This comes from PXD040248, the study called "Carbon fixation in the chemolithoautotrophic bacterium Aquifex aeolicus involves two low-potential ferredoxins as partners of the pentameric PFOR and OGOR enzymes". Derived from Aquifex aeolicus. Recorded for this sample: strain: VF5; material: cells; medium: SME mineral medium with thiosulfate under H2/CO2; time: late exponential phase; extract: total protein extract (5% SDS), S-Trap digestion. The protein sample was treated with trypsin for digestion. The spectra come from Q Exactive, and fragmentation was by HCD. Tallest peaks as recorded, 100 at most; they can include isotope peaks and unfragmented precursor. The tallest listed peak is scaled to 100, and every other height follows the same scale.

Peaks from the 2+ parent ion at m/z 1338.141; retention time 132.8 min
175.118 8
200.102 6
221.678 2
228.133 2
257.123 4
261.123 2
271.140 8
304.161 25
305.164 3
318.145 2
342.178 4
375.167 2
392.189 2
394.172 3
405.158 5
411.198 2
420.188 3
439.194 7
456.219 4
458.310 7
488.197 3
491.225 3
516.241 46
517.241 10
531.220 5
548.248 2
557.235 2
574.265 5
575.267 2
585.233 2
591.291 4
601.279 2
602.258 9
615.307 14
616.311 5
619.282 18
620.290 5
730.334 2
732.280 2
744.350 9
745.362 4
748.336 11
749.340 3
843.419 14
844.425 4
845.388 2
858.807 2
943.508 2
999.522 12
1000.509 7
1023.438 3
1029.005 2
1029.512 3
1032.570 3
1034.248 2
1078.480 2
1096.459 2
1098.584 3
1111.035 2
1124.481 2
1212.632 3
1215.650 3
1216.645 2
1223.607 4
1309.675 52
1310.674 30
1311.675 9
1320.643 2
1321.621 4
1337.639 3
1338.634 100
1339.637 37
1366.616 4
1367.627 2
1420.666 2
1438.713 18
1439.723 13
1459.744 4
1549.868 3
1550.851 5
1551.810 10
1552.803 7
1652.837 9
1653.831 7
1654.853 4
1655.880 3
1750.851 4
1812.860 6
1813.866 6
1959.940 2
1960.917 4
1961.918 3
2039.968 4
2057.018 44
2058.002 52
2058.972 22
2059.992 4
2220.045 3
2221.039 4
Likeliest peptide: AQAANYPFC[+57.0215]TIEPNVGVVEVPDER, 99%
Monoisotopic mass: 2674.2697 Da; Share of listed intensity explained: 59%; Cleavages seen: 20 of 23; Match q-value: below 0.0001; Protein: Ribosome-binding ATPase YchF (ychF, O66865); Location: 28-51; Species: Aquifex aeolicus; Measured neutral mass: 2674.267 Da
Assigned peaks: 175.118 = y1 +R, 304.161 = y2 +E, 516.241 = y4 +PD, 615.307 = y5 +V, 744.350 = y6 +E, 843.419 = y7 +V, 999.522 = y9 +GV, 1098.584 = y10 +V, 1212.632 = y11 +N, 1309.675 = y12 +P, 1438.713 = y13 +E, 1551.810 = y14 +I, 1652.837 = y15 +T, 1812.860 = y16 +C[+57.0215], 1959.940 = y17 +F, 2057.018 = y18 +P, 1029.005 = y18^2, 2220.045 = y19 +Y, 200.102 = b2 +AQ, 271.140 = b3 +A, 342.178 = b4 +A, 456.219 = b5 +N, 619.282 = b6 +Y, 1023.438 = b9 +PFC[+57.0215], 1124.481 = b10 +T, 1366.616 = b12 +IE, 2039.968 = y18-NH3, 439.194 = b5-NH3, 601.279 = b6-H2O, 602.258 = b6-NH3, 845.388 = b8-H2O, 591.291 = a6, 257.123 = int(AAN), 261.123 = int(YP), 375.167 = int(NYP), 405.158 = int(PFC[+57.0215]), 420.188 = int(AANY), 748.336 = int(PFC[+57.0215]TIE), 305.164 = y2 isotope, 517.241 = y4 isotope, 616.311 = y5 isotope, 620.290 = b6 isotope, 749.340 = int(PFC[+57.0215]TIE) isotope, 844.425 = y7 isotope, 1029.512 = y18^2 isotope, 1310.674 = y12 isotope, 1311.675 = y12 2nd isotope, 1367.627 = b12 isotope, 1439.723 = y13 isotope, 1552.803 = y14 isotope, 1653.831 = y15 isotope, 1813.866 = y16 isotope, 2221.039 = y19 isotope